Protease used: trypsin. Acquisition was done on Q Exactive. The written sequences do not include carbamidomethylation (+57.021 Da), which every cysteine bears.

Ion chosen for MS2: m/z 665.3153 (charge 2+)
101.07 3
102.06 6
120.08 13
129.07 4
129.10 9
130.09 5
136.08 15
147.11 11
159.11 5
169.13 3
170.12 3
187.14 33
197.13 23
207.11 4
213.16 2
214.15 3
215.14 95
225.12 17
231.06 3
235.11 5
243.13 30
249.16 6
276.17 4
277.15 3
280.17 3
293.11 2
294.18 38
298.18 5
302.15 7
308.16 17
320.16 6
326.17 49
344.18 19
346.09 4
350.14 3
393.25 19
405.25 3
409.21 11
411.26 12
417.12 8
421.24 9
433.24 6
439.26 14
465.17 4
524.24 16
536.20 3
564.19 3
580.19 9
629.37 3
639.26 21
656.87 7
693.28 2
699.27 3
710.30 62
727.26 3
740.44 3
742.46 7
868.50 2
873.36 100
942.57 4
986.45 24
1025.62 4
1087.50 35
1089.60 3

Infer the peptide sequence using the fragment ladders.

Charge 2+ and m/z 665.3153 put the neutral mass of the precursor at 1328.616 Da.

y series, read from the C-terminus, starting from water plus a proton (19.018):
y1 147.11: +128.09 = K
y2 294.18: +147.07 = F
y3 409.21: +115.03 = D
y4 524.24: +115.03 = D
y5 639.26: +115.02 = D
y6 710.30: +71.04 = A
y7 873.36: +163.06 = Y
y8 986.45: +113.09 = L/I
y9 1087.50: +101.05 = T
From the last y ion to the intact peptide (MH+): 242.12 = perhaps E + L/I, or K + N (order unknown)

From a start of one proton (1.007), the b ions read from the N-terminal end:
b2 243.13: +242.12 = perhaps E + L/I, or K + N (order unknown)
b3 344.18: +101.05 = T

What the steps support is (242.12 Da)TLYADDDFK; they leave the rest open. Any L could be I.

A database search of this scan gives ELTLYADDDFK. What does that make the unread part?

EL weighs 242.127, for the gap of 242.12.
Its calculated mass is 1328.614 Da, and the precursor gives 1328.616.

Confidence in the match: very high
Ions assigned:
* 102.06 = a1
* 120.08 = immonium F
* 129.10 = y1-H2O
* 130.09 = y1-NH3
* 136.08 = immonium Y
* 147.11 = y1
* 207.11 = int YA-CO
* 215.14 = a2
* 225.12 = b2-H2O
* 231.06 = int DD
* 235.11 = int YA
* 243.13 = b2
* 276.17 = y2-H2O
* 277.15 = y2-NH3
* 294.18 = y2
* 326.17 = b3-H2O
* 344.18 = b3
* 346.09 = int DDD
* 350.14 = int YAD
* 409.21 = y3
* 417.12 = int ADDD
* 439.26 = b4-H2O
* 465.17 = int YADD
* 524.24 = y4
* 639.26 = y5
* 693.28 = y6-NH3
* 710.30 = y6
* 873.36 = y7
* 986.45 = y8
* 1087.50 = y9